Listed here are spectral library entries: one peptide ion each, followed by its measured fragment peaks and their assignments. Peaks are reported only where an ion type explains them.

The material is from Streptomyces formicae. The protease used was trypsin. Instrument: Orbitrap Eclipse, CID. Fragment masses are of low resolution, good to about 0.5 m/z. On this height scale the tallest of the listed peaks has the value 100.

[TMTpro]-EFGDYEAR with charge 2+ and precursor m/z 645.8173
(229.14,3)[y2-NH3] (246.10,29)[y2] (434.25,17)[b1] (538.25,86)[y4] (539.15,8)[y4 13C] (581.19,6)[b2] (610.45,4)[a3] (636.72,13)[precursor-H2O 2+] (710.25,6)[y6] (753.38,100)[b4]
(857.37,20)[y7] (916.40,9)[b5] (1045.46,77)[b6] (1046.43,8)[b6 13C] (1116.51,13)[b7] (1117.37,3)[b7 13C]
Estimated probability: 99%

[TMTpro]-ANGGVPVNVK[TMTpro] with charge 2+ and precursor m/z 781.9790
(348.22,2)[a1] (376.22,6)[b1] (451.27,24)[y1] (490.31,9)[b2] (547.33,4)[b3] (550.44,9)[y2] (604.33,11)[b4] (664.43,20)[y3] (665.47,2)[y3 13C] (675.43,16)[a5]
(686.42,3)[b5-NH3] (703.41,87)[b5] (704.36,12)[b5 13C] (746.38,2)[y4-NH3] (763.69,7)[y4] (772.87,11)[precursor-H2O 2+] (860.56,100)[y5] (861.48,16)[y5 13C] (899.53,16)[b7] (959.53,3)[y6]
(1013.50,8)[b8] (1016.58,4)[y7] (1073.63,10)[y8] (1095.60,2)[b9-NH3] (1112.67,24)[b9] (1113.59,3)[b9 13C] (1187.69,15)[y9] (1188.56,2)[y9 13C]
Estimated probability: 99%

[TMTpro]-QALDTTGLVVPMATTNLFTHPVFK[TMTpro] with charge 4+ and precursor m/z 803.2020
(451.31,3)[y1] (487.27,14)[b2-NH3] (552.84,29)[b8 2+] (598.47,3)[y2] (617.43,5)[b3] (636.69,16)[y14 3+] (651.87,39)[b10 2+] (669.85,10)[y15 3+] (840.44,3)[y12 2+] (946.00,9)[y14-NH3 2+ or y14-H2O 2+]
(955.00,100)[y14 2+] (991.49,7)[b7] (992.55,4)[b7 13C] (1004.08,19)[y15 2+] (1054.08,9)[y16 2+] (1104.67,4)[b8] (1138.68,2)[y18 2+] (1203.67,5)[b9] (1302.72,10)[b10] (1303.77,6)[b10 13C]
Estimated probability: 99%